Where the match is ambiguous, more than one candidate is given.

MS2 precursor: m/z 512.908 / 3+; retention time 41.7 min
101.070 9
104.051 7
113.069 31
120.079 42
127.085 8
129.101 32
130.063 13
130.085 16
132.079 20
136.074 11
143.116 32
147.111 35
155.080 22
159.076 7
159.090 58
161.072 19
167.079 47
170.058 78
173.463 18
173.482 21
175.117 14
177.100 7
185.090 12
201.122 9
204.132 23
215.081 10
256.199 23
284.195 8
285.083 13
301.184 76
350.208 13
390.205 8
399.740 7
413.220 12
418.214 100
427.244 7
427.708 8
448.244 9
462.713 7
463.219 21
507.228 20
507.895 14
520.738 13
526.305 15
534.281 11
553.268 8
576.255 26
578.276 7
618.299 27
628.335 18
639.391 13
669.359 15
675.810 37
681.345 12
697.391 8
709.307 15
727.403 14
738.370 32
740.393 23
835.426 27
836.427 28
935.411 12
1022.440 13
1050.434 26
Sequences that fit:
1. WDTQREDGTFPGK [90%]
Modifications: none
Molecular formula: C67H97N19O23
Backbone bonds with an ion: 5 of 12
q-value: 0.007
Residues the ladder does not order: T3-F10
Labelled peaks:
y1	147.111
y2	204.132
y3	301.184
y11^2+	618.299
y12^2+	675.810
y1-18	129.101
y1-17	130.085
parent-17^3+	507.228
immonium Q	101.070
immonium F	120.079
immonium W	159.090

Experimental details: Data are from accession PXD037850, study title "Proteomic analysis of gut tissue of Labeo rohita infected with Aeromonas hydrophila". organism=Labeo rohita. Experimental condition: material: intestine tissue; treatment: vehicle (PBS injection); time: 48 hours post infection. Proteins were subjected to digestion with trypsin. Measured on Orbitrap Fusion (HCD).